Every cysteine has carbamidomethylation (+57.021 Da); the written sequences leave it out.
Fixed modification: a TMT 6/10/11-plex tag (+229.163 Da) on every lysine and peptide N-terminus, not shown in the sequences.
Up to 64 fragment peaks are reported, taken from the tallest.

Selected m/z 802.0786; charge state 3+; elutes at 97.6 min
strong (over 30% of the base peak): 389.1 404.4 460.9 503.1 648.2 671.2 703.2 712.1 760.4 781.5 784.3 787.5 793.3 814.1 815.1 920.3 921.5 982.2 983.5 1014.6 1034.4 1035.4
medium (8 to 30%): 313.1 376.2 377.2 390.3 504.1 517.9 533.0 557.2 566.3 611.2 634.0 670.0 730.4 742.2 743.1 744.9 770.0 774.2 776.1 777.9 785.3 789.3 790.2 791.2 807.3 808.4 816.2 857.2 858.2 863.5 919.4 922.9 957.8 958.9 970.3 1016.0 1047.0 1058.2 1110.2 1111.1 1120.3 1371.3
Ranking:
1. AVPNPVINPYQPAPPSGYFM[Oxidation] | fairly high
Error: +0.2 ppm
Share of listed intensity explained: 40%
Protein match: Polyadenylate-binding protein 1 (Pabpc1, P29341)
Protein positions: 391-410
Observed mass: 2403.214 Da
Termini: one end was not made by the enzyme
Peak assignments:
y2	313.1
y4	533.0
b4	611.2
b10(2+)	648.2
b11(2+)	712.1
b12(2+)	760.4
b6-H2O	789.3
b6	807.3
y7	814.1
y7+i	815.1
b7	920.3
b7+i	921.5
y9	982.2
b8	1034.4
b8+i	1035.4
y10	1110.2
b19-H2O(2+)	1111.1
b19(2+)	1120.3

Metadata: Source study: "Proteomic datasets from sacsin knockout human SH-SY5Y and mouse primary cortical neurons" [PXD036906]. The sample derives from Mus musculus. Protease for the digest: trypsin. Fragmentation type: CID. Low-resolution MS/MS; allow 0.5 m/z on fragment masses.